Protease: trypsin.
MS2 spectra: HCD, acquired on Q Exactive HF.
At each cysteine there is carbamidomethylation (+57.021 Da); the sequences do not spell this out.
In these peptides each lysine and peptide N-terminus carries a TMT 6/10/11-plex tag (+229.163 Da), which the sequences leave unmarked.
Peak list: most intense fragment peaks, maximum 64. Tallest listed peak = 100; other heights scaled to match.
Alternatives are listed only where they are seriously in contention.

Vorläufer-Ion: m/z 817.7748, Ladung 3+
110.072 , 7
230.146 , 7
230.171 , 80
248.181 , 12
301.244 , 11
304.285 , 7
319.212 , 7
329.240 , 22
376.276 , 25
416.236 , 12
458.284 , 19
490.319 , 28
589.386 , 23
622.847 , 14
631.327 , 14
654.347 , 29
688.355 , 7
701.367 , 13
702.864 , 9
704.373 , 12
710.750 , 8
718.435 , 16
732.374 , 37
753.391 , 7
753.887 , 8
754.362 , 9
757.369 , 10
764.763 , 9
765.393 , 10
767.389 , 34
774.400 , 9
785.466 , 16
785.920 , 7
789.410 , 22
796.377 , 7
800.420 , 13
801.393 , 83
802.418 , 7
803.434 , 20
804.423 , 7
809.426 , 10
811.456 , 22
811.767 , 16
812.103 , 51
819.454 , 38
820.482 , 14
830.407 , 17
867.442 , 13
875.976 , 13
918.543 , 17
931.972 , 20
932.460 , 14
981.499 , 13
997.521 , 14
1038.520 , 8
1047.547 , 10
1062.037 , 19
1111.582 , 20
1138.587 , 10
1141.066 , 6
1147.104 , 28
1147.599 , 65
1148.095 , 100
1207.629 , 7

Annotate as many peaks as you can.
y1 (376.28), y2 (490.32), y3 (589.39), y4 (718.44), y6 (918.54), y8 (1207.63), y10++ (811.46), y11++ (875.98), y13++ (997.52), y14++ (1062.04), b1 (329.24), b2 (458.28), b4 (701.37), b5 (830.41), b7++ (622.85), b8++ (702.86), b9++ (767.39), b11++ (867.44), b12++ (931.97), b13++ (981.50), b14++ (1038.52), a1 (301.24), a5 (802.42), parent-H2O+++ (811.77), parent-NH3+++ (812.10), cleaved tag (230.17)

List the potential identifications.
1. VENEEGKCEVTEVNK: 0.99

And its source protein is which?
Activator of 90 kDa heat shock protein ATPase homolog 1 (Ahsa1, M0R811), residues 49 to 63; the same sequence is also encoded elsewhere (other genes: 1).